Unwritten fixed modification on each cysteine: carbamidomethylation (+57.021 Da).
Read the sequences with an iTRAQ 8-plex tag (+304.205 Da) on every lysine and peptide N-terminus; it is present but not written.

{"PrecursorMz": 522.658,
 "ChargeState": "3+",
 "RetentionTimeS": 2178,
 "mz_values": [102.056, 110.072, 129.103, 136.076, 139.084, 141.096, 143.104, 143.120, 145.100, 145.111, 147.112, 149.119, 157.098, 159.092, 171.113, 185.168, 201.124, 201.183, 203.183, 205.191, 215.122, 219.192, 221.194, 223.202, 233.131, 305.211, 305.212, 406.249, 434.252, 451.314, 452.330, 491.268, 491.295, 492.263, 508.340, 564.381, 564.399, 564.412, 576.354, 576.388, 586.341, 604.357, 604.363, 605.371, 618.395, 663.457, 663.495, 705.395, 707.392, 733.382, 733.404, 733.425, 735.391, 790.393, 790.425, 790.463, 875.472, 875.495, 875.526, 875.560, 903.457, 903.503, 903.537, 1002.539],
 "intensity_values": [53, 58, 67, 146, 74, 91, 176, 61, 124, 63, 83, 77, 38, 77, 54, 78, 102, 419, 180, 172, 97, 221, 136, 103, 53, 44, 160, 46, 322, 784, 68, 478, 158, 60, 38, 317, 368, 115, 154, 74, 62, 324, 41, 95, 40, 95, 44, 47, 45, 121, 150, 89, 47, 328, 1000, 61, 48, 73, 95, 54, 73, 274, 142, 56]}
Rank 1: EGLEGLVLK
Confidence in the match: almost certain
Chemical formula: C57[13C]14H124N16[15N]2O20
Explained intensity: 41%
Backbone bonds with an ion: 8 of 8
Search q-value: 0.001
From protein: DNA ligase (LIG3, A0ABI7YAX6)
Position in protein: 653-661
Species: Felis catus
Precursor neutral mass: 1564.952 Da
Order not shown by the fragments: none
Peaks accounted for: 451.31: y1, 564.40: y2, 663.46: y3, 434.25: b1, 491.27: b2, 604.36: b3, 733.40: b4, 790.43: b5, 903.50: b6, 586.34: b3-H2O, 576.35: a3, 102.06: imm(E), 305.21: whole tag

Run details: The sample originates from Felis catus. Conditions of this sample: time: 7 days post-infection. The protein sample was treated with trypsin for digestion. The mass spectrometer was TripleTOF 5600.